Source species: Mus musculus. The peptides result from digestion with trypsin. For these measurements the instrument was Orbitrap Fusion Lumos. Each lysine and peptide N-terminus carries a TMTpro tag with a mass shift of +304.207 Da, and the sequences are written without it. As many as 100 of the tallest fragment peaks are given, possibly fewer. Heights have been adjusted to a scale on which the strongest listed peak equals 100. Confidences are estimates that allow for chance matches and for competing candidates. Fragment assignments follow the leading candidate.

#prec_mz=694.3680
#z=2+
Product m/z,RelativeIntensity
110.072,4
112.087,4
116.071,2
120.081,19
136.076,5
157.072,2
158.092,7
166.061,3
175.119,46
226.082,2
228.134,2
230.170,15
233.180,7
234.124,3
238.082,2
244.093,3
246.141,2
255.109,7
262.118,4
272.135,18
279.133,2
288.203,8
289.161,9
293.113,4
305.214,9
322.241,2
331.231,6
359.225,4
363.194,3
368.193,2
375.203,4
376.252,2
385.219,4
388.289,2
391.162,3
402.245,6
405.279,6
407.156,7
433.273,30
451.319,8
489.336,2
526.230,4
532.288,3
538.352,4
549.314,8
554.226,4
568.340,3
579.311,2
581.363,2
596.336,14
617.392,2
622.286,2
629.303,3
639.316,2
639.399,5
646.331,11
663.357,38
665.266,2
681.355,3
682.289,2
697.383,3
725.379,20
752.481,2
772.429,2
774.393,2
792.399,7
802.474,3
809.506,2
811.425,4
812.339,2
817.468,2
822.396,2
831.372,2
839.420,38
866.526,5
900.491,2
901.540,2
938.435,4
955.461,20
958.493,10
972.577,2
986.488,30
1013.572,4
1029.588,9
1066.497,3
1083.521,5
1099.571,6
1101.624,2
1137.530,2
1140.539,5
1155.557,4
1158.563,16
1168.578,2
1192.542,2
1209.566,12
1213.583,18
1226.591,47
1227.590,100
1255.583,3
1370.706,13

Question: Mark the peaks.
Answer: y1 at 175.119, b4 at 839.420, y5 at 663.357, b5 at 986.488, b1 at 433.273, b3 at 725.379, y7 at 955.461, F immonium at 120.081, y2-NH3 at 272.135, b2 at 596.336, y5-NH3 at 646.331, a5 at 958.493, y2 at 289.161, intact tag at 305.214, y4 at 549.314, internal-YEN at 407.156, y1-NH3 at 158.092, y6 at 792.399, a1 at 405.279, b6 at 1099.571, y3 at 402.245, Y immonium at 136.076, a4 at 811.425, internal-YENF at 554.226, R-NH3 immonium at 112.087, internal-NF at 262.118, internal-YE at 293.113, y3-NH3 at 385.219, y7-NH3 at 938.435, internal-NFI at 375.203, internal-NF-CO at 234.124, a2 at 568.340, a3 at 697.383, internal-ENF at 391.162, internal-EN at 244.093, y4-NH3 at 532.288, y6-H2O at 774.393, internal-EN-H2O at 226.082, b4-NH3 at 822.396, b2-NH3 at 579.311, internal-IN at 228.134

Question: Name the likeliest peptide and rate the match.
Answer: QYENFINR
Est. probability: 99%
Runners-up: none in contention